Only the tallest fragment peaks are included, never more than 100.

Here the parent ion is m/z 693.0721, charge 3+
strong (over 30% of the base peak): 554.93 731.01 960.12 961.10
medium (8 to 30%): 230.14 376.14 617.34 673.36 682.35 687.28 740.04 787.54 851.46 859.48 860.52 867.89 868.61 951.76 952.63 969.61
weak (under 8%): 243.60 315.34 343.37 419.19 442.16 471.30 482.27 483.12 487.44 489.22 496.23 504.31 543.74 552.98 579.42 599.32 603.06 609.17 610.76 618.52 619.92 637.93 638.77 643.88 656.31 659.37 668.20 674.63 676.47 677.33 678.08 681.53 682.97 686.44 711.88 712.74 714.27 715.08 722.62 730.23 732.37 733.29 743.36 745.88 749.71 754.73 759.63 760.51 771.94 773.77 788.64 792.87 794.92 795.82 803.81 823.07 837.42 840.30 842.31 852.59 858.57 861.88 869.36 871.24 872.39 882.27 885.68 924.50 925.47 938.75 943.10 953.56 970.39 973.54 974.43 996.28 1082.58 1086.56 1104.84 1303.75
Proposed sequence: (+229.16)-IQQLQEILQDLQK(+229.16) with a sodium ion in place of a proton (+21.982 Da) (unlocalised), 0.90
Taxon: Homo sapiens
Matched peaks: 376.14 (y_1); 471.30 (b_2); 504.31 (y_2); 617.34 (y_3); 618.52 (y_3 13C); 673.36 (b_9++); 687.28 (parent-H2O+++); 731.01 (b_10++); 732.37 (y_4); 733.29 (y_4 13C); 740.04 (y_10++); 787.54 (b_11++); 851.46 (b_12++); 860.52 (y_5); 867.89 (y_12++)

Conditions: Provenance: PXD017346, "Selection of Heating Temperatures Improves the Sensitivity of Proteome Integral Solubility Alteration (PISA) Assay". Sample origin: Homo sapiens. The sample: material: cell line lysate. The proteins had been digested by trypsin. Note that the data were acquired on Orbitrap Fusion with CID fragmentation. Low-resolution MS/MS; allow 0.5 m/z on fragment masses.